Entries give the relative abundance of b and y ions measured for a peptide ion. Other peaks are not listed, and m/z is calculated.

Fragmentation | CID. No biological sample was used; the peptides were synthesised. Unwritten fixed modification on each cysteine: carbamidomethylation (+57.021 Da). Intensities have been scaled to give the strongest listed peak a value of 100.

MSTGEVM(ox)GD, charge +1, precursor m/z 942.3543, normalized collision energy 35
    724.282, 100 <y7>
    752.295, 75 <b7>
    605.260, 52 <b6>
    437.170, 44 <y4>
    623.234, 29 <y6>
    809.317, 29 <b8>
    338.102, 17 <y3>
    811.314, 16 <y8>
    506.192, 9 <b5>
    566.213, 4 <y5>

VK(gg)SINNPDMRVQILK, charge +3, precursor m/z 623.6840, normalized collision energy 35
    764.419, 100 <y13^2>
    444.278, 22 <y7^2>
    720.903, 11 <y12^2>
    805.428, 9 <b13^2>
    861.970, 8 <b14^2>
    664.361, 6 <y11^2>
    885.488, 6 <y14^2>
    607.340, 5 <y10^2>
    982.495, 5 <b8>
    342.214, 4 <b2>
    550.318, 4 <y9^2>
    748.886, 4 <b12^2>
    600.408, 3 <y5>
    260.197, 2 <y2>
    429.246, 2 <b3>
    501.340, 2 <y4>
    542.330, 2 <b4>
    557.271, 2 <b9^2>
    756.509, 2 <y6>
    770.416, 2 <b6>
    887.549, 2 <y7>
    271.668, 1 <b4^2>
    373.281, 1 <y3>
    656.373, 1 <b5>

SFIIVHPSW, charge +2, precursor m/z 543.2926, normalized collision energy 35
    851.477, 100 <y7>
    738.393, 85 <y6>
    625.309, 57 <y5>
    235.108, 50 <b2>
    348.192, 42 <b3>
    389.182, 33 <y3>
    697.403, 30 <b6>
    461.276, 28 <b4>
    526.241, 28 <y4>
    426.242, 23 <y7^2>
    560.344, 12 <b5>
    881.488, 11 <b8>
    205.097, 7 <y1>
    349.205, 7 <b6^2>
    441.248, 3 <b8^2>
    292.129, 2 <y2>
    397.732, 2 <b7^2>
    499.777, 2 <y8^2>

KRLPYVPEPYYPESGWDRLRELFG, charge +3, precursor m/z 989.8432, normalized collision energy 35
    1285.621, 100 <y21^2>
    1342.163, 81 <y22^2>
    1106.029, 67 <y18^2>
    668.344, 63 <y11^2>
    445.764, 48 <y7^2>
    854.525, 31 <b7>
    757.472, 26 <b6>
    890.521, 23 <y7>
    992.981, 23 <y16^2>
    1632.842, 21 <b13>
    781.392, 20 <y13^2>
    983.567, 20 <b8>
    1406.747, 17 <b11>
    734.420, 15 <y6>
    1155.563, 15 <y19^2>
    1243.683, 15 <b10>
    944.455, 11 <y15^2>
    1117.555, 11 <b18^2>
    622.345, 8 <b10^2>
    860.441, 8 <b14^2>
    862.923, 8 <y14^2>
    621.336, 7 <y5>
    1039.505, 7 <b17^2>
    1237.095, 7 <y20^2>
    1335.680, 7 <y11>
    658.404, 6 <b5>
    703.877, 6 <b11^2>
    816.925, 6 <b13^2>
    1561.776, 6 <y13>
    398.287, 5 <b3>
    624.828, 5 <y10^2>
    752.403, 5 <b12^2>
    888.951, 5 <b15^2>
    1080.620, 5 <b9>
    596.317, 4 <y9^2>
    732.865, 4 <y12^2>
    285.203, 3 <b2>
    427.766, 3 <b7^2>
    492.287, 3 <b8^2>
    495.340, 3 <b4>
    540.814, 3 <b9^2>
    1174.097, 3 <b19^2>
    1248.648, 3 <y10>
    1503.799, 3 <b12>
    465.234, 2 <y4>
    503.277, 2 <y8^2>
    1005.548, 2 <y8>
    1057.503, 2 <y17^2>
    1191.627, 2 <y9>
    1252.148, 2 <b20^2>
    1446.745, 2 <b23^2>
    379.240, 1 <b6^2>
    1316.669, 1 <b21^2>
    1724.839, 1 <y14>
    1984.955, 1 <y16>

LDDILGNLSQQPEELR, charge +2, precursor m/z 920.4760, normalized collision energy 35
    643.341, 100 <y5>
    986.490, 44 <y8>
    771.400, 39 <y6>
    899.458, 25 <y7>
    1270.639, 24 <y11>
    1197.611, 20 <b11>
    854.462, 13 <b8>
    1099.574, 11 <y9>
    457.229, 8 <b4>
    344.145, 7 <b3>
    741.378, 7 <b7>
    1069.552, 7 <b10>
    570.313, 6 <b5>
    692.365, 6 <y12^2>
    1213.617, 6 <y10>
    288.203, 5 <y2>
    417.246, 5 <y3>
    627.335, 5 <b6>
    1383.723, 5 <y12>
    546.288, 3 <y4>
    941.494, 3 <b9>
    806.420, 2 <y14^2>
    863.934, 2 <y15^2>
    607.312, 1 <y10^2>
    1552.749, 1 <b14>

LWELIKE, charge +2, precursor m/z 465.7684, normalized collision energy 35
    631.366, 100 <y5>
    300.171, 59 <b2>
    655.381, 43 <b5>
    276.155, 18 <y2>
    502.324, 18 <y4>
    429.213, 17 <b3>
    542.297, 16 <b4>
    783.476, 16 <b6>
    409.226, 15 <y6^2>
    389.239, 12 <y3>
    148.060, 11 <y1>
    817.445, 10 <y6>
    392.242, 5 <b6^2>
    316.187, 3 <y5^2>

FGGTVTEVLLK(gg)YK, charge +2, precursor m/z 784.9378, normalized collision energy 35
    1107.641, 100 <y8>
    552.314, 67 <y3>
    665.398, 63 <y4>
    877.551, 43 <y6>
    1006.593, 38 <y7>
    1259.699, 23 <b11>
    778.482, 22 <y5>
    1206.709, 22 <y9>
    310.176, 17 <y2>
    1017.562, 14 <b10>
    904.477, 13 <b9>
    682.893, 11 <y11^2>
    1422.763, 10 <b12>
    363.166, 5 <b4>
    462.235, 5 <b5>
    711.404, 5 <y12^2>
    692.325, 4 <b7>
    654.382, 3 <y10^2>
    262.119, 2 <b3>
    554.324, 2 <y8^2>
    563.282, 2 <b6>
    603.858, 2 <y9^2>
    630.353, 2 <b11^2>
    711.885, 2 <b12^2>
    791.393, 2 <b8>

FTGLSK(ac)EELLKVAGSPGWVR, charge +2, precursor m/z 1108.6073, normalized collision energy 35
    829.432, 100 <y8>
    928.500, 80 <y9>
    1056.595, 67 <y10>
    758.394, 60 <y7>
    1387.783, 53 <b12>
    614.341, 36 <y5>
    1169.679, 29 <y11>
    1282.763, 27 <y12>
    1411.806, 26 <y13>
    1458.820, 23 <b13>
    1160.620, 22 <b10>
    1540.848, 20 <y14>
    1021.552, 19 <b19^2>
    1035.073, 15 <y19^2>
    899.497, 14 <y16^2>
    701.373, 13 <y6>
    984.549, 13 <y18^2>
    855.981, 12 <y15^2>
    1047.536, 12 <b9>
    934.452, 9 <b8>
    1602.874, 9 <b15>
    1515.842, 8 <b14>
    770.928, 7 <y14^2>
    528.801, 6 <y10^2>
    694.395, 6 <b12^2>
    956.039, 6 <y17^2>
    1797.986, 6 <y16>
    805.409, 5 <b7>
    1288.715, 5 <b11>
    1710.954, 5 <y15>
    676.366, 4 <b6>
    517.288, 3 <y4>
    644.861, 3 <b11^2>
    801.940, 3 <b15^2>
    878.978, 3 <b17^2>
    460.267, 2 <y3>
    506.261, 2 <b5>
    585.343, 2 <y11^2>
    850.467, 2 <b16^2>
    1943.027, 2 <b18>
    580.814, 1 <b10^2>
    641.885, 1 <y12^2>
    706.406, 1 <y13^2>
    1699.927, 1 <b16>
    1756.948, 1 <b17>

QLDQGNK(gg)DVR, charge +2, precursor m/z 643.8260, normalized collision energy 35
    523.255, 100 <y8^2>
    465.741, 76 <y7^2>
    802.417, 75 <y6>
    389.214, 60 <y3>
    274.187, 55 <y2>
    1045.502, 51 <y8>
    631.352, 48 <y4>
    579.797, 35 <y9^2>
    745.395, 28 <y5>
    930.475, 24 <y7>
    1112.533, 16 <b9>
    357.177, 14 <b3>
    485.235, 12 <b4>
    1013.465, 12 <b8>
    556.770, 8 <b9^2>
    242.150, 7 <b2>
    542.257, 5 <b5>
    401.712, 3 <y6^2>
    507.236, 3 <b8^2>
    656.300, 3 <b6>
    373.201, 2 <y5^2>
    449.723, 1 <b7^2>
    898.438, 1 <b7>

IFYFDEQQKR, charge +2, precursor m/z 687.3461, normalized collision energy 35
    557.270, 100 <y8^2>
    630.804, 59 <y9^2>
    1113.532, 56 <y8>
    950.469, 54 <y7>
    803.401, 45 <y6>
    261.160, 20 <b2>
    475.738, 20 <y7^2>
    559.331, 19 <y4>
    424.223, 16 <b3>
    571.292, 12 <b4>
    431.272, 7 <y3>
    303.214, 5 <y2>
    402.204, 5 <y6^2>
    600.290, 5 <b9^2>
    344.690, 4 <y5^2>
    815.361, 4 <b6>
    1071.478, 4 <b8>
    943.420, 3 <b7>
    1199.573, 2 <b9>
    1260.601, 2 <y9>

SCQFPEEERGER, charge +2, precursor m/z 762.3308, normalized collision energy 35
    718.815, 100 <y11^2>
    1349.543, 75 <b11>
    574.770, 65 <y9^2>
    646.327, 57 <y5>
    501.236, 48 <y8^2>
    376.129, 45 <b3>
    361.183, 42 <y3>
    517.284, 40 <y4>
    523.197, 34 <b4>
    1001.465, 32 <y8>
    248.070, 26 <b2>
    638.799, 23 <y10^2>
    775.369, 22 <y6>
    1148.533, 17 <y9>
    1163.479, 17 <b9>
    620.250, 14 <b5>
    1007.378, 14 <b8>
    749.292, 12 <b6>
    388.188, 11 <y6^2>
    675.275, 9 <b11^2>
    878.335, 9 <b7>
    582.243, 8 <b9^2>
    904.412, 8 <y7>
    1220.500, 6 <b10>
    452.710, 5 <y7^2>
    610.754, 3 <b10^2>
    1276.592, 3 <y10>
    304.162, 2 <y2>